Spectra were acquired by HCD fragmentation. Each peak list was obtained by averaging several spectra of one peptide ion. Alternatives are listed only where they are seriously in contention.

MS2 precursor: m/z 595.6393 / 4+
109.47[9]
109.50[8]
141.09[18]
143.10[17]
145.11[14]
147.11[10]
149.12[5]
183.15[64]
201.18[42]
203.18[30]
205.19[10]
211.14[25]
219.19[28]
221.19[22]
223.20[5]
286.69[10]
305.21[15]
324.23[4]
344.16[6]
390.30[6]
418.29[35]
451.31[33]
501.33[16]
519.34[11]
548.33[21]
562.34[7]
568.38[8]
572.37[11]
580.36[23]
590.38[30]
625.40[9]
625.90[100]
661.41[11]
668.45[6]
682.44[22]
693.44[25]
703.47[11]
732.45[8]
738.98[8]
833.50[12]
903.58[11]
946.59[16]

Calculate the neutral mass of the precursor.
2378.528 Da, obtained as 4 × (m/z − 1.00728).

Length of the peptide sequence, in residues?
13 amino acid residues.

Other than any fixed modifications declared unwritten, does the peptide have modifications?
Yep: an iTRAQ 8-plex tag on the N-terminus, an iTRAQ 8-plex tag on K5 and an iTRAQ 8-plex tag on K13.

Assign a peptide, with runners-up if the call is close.
[iTRAQ8plex]-ITAIK[iTRAQ8plex]DIIPILEK[iTRAQ8plex], 99%

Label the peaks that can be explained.
183.15,IP-CO internal
211.14,IP internal
305.21,intact tag
324.23,IIP internal
390.30,a1+
418.29,b1+
451.31,y1+
501.33,b2-H2O+
519.34,b2+
548.33,K[iTRAQ8plex]D internal
562.34,y2-H2O+
568.38,b5++
572.37,b3-H2O+
580.36,y2+
590.38,b3+
625.90,b6++
661.41,IK[iTRAQ8plex]D internal
682.44,b7++
693.44,y3+
703.47,b4+
732.45,AIK[iTRAQ8plex]D internal
738.98,b8++
903.58,y5+

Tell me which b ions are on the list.
b1, b2, b3, b4, b5, b6, b7 and b8.

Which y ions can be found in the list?
y1, y2, y3 and y5.